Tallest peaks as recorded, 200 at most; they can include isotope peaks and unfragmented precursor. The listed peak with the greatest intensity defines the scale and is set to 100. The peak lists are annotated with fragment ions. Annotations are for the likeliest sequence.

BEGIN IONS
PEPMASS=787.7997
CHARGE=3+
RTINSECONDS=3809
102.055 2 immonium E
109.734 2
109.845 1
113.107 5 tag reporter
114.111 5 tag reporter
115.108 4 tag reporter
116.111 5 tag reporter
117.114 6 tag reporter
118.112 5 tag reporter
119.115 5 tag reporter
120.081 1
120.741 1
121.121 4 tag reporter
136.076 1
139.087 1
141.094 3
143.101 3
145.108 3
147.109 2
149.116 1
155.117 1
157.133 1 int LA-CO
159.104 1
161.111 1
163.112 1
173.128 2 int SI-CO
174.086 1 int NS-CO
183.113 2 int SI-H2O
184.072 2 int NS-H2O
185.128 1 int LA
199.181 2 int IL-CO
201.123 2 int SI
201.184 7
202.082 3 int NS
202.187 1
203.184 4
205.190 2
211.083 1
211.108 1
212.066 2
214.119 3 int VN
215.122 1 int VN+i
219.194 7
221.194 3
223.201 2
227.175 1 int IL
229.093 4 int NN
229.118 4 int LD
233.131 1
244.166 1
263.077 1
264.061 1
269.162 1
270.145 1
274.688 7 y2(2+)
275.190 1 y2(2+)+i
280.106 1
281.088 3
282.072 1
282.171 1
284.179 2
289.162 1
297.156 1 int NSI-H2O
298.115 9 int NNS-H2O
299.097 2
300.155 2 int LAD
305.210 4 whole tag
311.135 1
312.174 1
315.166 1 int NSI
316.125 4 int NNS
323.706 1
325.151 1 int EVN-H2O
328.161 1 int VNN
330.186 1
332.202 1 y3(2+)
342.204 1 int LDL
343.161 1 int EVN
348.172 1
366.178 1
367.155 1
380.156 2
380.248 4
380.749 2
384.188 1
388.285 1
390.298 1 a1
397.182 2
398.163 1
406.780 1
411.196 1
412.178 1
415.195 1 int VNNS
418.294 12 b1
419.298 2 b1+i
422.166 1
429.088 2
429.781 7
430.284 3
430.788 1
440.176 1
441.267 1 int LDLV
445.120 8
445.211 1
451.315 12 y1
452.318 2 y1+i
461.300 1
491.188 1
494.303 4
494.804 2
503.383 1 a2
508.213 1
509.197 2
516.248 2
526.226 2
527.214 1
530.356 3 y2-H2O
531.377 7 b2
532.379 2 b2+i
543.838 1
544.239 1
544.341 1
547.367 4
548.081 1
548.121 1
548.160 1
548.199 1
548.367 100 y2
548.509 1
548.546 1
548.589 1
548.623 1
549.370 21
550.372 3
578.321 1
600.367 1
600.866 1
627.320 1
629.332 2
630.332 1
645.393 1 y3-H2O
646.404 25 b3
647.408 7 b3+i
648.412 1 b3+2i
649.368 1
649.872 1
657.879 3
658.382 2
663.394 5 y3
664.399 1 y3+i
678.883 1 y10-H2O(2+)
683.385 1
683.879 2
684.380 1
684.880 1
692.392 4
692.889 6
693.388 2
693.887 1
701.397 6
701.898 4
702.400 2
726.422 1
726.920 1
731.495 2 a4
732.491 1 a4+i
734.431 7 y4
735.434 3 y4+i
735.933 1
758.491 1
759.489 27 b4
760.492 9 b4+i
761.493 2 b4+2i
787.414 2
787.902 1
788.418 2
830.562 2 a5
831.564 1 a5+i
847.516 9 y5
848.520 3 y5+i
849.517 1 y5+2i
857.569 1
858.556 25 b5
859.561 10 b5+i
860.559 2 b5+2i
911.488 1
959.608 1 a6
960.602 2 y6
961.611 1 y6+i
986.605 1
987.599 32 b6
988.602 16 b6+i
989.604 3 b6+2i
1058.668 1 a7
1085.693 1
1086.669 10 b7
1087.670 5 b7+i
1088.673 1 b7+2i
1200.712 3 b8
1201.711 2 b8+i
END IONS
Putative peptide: (+304.21)-LLDLVEVNNSILADPK(+304.21)
Probability correct: 99%
Elemental formula: C92[13C]14H181N25[15N]2O32
Monoisotopic mass: 2360.3776 Da
Precursor mass error: -0.2 ppm
Bond coverage: 14 of 15
Observed mass: 2360.377 Da

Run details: The sample was prepared from Rattus rattus. Experimental condition: material: INS-1E insulinoma cells; strain: INS-1E. Proteins were digested with trypsin. Fragment spectra were generated by HCD and measured on LTQ Orbitrap Velos.